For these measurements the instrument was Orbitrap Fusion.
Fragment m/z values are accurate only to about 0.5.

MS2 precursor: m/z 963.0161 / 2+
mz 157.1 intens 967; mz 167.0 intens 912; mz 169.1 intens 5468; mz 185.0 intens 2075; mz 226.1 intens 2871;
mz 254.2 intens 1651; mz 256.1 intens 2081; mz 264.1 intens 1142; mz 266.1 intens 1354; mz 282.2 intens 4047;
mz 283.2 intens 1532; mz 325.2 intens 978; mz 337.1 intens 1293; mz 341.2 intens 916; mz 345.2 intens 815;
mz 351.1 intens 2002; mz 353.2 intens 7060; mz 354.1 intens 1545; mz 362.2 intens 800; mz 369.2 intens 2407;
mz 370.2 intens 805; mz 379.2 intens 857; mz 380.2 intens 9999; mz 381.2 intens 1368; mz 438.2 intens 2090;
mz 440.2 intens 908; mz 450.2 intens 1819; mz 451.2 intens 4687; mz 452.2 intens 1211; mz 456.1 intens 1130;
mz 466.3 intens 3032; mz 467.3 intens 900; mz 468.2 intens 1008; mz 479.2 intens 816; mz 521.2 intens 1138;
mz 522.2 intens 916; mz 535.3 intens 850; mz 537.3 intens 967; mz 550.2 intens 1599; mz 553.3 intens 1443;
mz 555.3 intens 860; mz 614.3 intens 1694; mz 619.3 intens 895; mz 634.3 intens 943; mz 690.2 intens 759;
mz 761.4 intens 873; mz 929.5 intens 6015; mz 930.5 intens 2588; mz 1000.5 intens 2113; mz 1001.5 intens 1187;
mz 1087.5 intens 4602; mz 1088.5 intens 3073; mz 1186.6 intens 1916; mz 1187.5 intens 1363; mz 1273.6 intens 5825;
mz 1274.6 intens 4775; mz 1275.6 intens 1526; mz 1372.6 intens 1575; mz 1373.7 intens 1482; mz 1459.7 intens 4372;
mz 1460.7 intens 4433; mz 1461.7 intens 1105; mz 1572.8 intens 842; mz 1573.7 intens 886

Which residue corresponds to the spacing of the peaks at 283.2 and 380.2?
For a gap of 97.0, the match is proline (P), with residue mass 97.1.

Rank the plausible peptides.
PSPAISVSVSAPAFYAPQK[Label:13C(6)15N(2)]
Confidence: 99%
Competing matches: none close

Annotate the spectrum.
380.2 → y3+
353.2 → b4+
929.5 → y8+
1273.6 → y12+
1274.6 → y12+ M+1
451.2 → y4+
1087.5 → y10+
1460.7 → y14+ M+1
1459.7 → y14+
282.2 → b3+
1088.5 → y10+ M+1
466.3 → b5+
930.5 → y8+ M+1
1000.5 → y9+
438.2 → a5+
185.0 → b2+
1186.6 → y11+
614.3 → y5+
254.2 → a3+
1372.6 → y13+
354.1 → b4+ M+1
283.2 → y2+
1373.7 → y13+ M+1
553.3 → b6+
381.2 → y3+ M+1
1187.5 → y11+ M+1
266.1 → y2-NH3+
452.2 → y4+ M+1
1001.5 → y9+ M+1
264.1 → b3-H2O+
325.2 → a4+
157.1 → a2+
634.3 → b7-H2O+
167.0 → b2-H2O+
467.3 → b5+ M+1
1573.7 → y15+ M+1
761.4 → y6+
535.3 → b6-H2O+
1572.8 → y15+
362.2 → y3-H2O+